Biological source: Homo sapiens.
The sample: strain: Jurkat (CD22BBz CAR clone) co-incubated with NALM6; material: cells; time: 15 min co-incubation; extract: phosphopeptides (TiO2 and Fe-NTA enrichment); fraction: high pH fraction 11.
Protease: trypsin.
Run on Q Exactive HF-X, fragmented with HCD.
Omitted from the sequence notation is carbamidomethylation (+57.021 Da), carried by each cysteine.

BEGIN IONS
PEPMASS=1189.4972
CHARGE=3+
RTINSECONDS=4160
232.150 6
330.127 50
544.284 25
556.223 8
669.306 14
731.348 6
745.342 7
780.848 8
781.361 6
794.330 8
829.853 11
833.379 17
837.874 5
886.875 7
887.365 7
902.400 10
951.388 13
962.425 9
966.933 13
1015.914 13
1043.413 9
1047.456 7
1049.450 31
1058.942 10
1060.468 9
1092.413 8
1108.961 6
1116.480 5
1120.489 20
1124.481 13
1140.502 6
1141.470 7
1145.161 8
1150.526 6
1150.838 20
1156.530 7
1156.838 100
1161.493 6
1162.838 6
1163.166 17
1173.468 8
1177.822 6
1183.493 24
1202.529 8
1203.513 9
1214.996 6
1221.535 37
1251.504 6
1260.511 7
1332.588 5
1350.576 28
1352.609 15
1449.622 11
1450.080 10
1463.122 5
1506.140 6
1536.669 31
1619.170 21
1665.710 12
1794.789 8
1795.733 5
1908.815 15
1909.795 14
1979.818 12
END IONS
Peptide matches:
1. R(+6)S(ph)PELSYQNSSDHANEEWETASESSDFSER(+6) 99%
Chemical formula: C131[13C]12H209N42O63P
Theoretical neutral mass: 3565.4582 Da
Bonds covered: 18 of 29
From protein: Protein PRRC2B (PRRC2B, Q5JSZ5)
Organism: Homo sapiens
Observed mass: 3565.470 Da
Fragment ions:
ion	m/z
parent-H3PO4 3+	1156.838
b2	330.127
y11	1221.535
y9	1049.450
y13	1536.669
y12	1350.576
y4	544.284
parent-H2O 3+	1183.493
y28 2+	1619.170
y10	1120.489
y7	833.379
y16	1908.815
b12-H3PO4	1352.609
b5	669.306
b17-H3PO4 2+	966.933
b19-H3PO4 2+	1124.481
b17 2+	1015.914
b16 2+	951.388
y17	1979.818
y14	1665.710
b14 2+	829.853
y18 2+	1058.942
b16-H3PO4 2+	902.400
y11-H2O	1203.513
y8	962.425
b13 2+	794.330
b14-H3PO4 2+	780.848
b4	556.223
b19 2+	1173.468
b15 2+	886.875
b13-H3PO4 2+	745.342
y22 2+	1260.511
b8	1047.456
b18 2+	1108.961
b20-H2O 2+	1214.996
b2-H3PO4	232.150
y22-H2O 2+	1251.504
y26 2+	1506.140
b9	1161.493
b15-H3PO4 2+	837.874
b26-H3PO4 2+	1463.122
y12-H2O	1332.588